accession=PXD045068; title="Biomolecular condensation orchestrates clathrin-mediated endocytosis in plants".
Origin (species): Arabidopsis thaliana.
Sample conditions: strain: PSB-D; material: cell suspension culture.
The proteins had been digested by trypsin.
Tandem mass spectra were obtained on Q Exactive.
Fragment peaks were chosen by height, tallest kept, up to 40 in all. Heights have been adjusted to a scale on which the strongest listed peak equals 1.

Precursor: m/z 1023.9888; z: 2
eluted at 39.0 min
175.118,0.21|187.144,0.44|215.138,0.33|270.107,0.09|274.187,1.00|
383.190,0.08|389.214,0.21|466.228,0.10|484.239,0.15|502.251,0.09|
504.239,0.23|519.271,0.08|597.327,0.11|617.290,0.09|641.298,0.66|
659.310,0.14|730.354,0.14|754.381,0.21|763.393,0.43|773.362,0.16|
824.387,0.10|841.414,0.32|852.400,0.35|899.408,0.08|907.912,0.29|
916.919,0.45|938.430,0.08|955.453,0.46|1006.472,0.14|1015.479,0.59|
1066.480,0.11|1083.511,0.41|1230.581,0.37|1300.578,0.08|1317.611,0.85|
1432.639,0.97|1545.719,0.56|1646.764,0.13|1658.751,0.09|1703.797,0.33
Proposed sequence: TLEGTLDSFQNSIHDDVR
Certainty: firm
Modifications: none | Chemical formula: C86H135N25O33 | Calculated mass: 2045.9654 Da | Mass error: -1.2 ppm | Cleavages seen: 16 of 17 | Stretches of unproven order: T1-L2
Peak labels: 175.118 y1 +R | 274.187 y2 +V | 389.214 y3 +D | 504.239 y4 +D | 641.298 y5 +H | 754.381 y6 +I | 841.414 y7 +S | 955.453 y8 +N | 1083.511 y9 +Q | 1230.581 y10 +F | 1317.611 y11 +S | 659.310 y11²⁺ | 1432.639 y12 +D | 1545.719 y13 +L | 773.362 y13²⁺ | 1646.764 y14 +T | 1703.797 y15 +G | 852.400 y15²⁺ | 916.919 y16²⁺ +E | 215.138 b2 +TL | 502.251 b5 +EGT | 730.354 b7 +LD | 1658.751 b15 | 824.387 y7-NH3 | 938.430 y8-NH3 | 1066.480 y9-NH3 | 1300.578 y11-NH3 | 907.912 y16-H2O²⁺ | 383.190 b4-H2O | 484.239 b5-H2O | 597.327 b6-H2O | 187.144 a2 | 1015.479 precursor-NH3²⁺